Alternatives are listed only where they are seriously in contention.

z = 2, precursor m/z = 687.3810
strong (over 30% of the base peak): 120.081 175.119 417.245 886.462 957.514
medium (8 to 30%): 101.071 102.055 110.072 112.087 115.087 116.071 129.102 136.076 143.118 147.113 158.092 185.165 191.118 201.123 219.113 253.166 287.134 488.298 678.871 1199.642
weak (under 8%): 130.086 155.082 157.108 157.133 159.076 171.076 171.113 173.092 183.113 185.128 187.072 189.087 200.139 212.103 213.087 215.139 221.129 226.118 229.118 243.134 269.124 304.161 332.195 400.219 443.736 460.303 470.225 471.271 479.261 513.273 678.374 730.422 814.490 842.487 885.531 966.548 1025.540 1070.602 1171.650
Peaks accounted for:
mz,ion
175.119,y1 +R
304.161,y2 +E
417.245,y3 +L
886.462,y8
443.736,y8^2
219.113,b2 +FA
332.195,b3 +L
488.298,b4 +R
842.487,b8
957.514,b9 +D
479.261,b9^2
1070.602,b10 +L
1199.642,b11 +E
157.108,y1-18
158.092,y1-17
287.134,y2-17
400.219,y3-17
1025.540,y9-17
513.273,y9-17^2
471.271,b4-17
191.118,a2
460.303,a4
814.490,a8
1171.650,a11
678.374,p-18^2
678.871,p-17^2
143.118,internal AV-28
157.133,internal AL-28
159.076,internal SA
171.113,internal AV
185.128,internal AL
201.123,internal DL-28
215.139,internal LE-28
229.118,internal DL
243.134,internal LE
470.225,internal PSAVD
102.055,immonium E
112.087,immonium R-17
120.081,immonium F
Possible identities: {"FALRPSAVDLER": "99%"}
Molecular formula: C61H100N18O18 | Calculated monoisotopic mass: 1372.7463 Da | Cleavages seen: 7 of 11 | Source protein: Exported protein (VSAL_II0489, B6ERB2) | Protein positions: 277-288 | Taxon: Aliivibrio salmonicida | Observed mass: 1372.747 Da | Order taken from the database: F1-A2, P5-V8

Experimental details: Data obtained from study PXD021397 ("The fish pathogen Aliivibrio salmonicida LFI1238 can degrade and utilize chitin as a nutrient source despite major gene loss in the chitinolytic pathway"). Sample origin: Aliivibrio salmonicida LFI1238. Sample conditions: strain: LFI1238; medium: minimal medium with 1% beta-chitin as sole carbon source; time: mid-exponential phase. Digest: trypsin. Instrument: Q Exactive (fragmentation by HCD).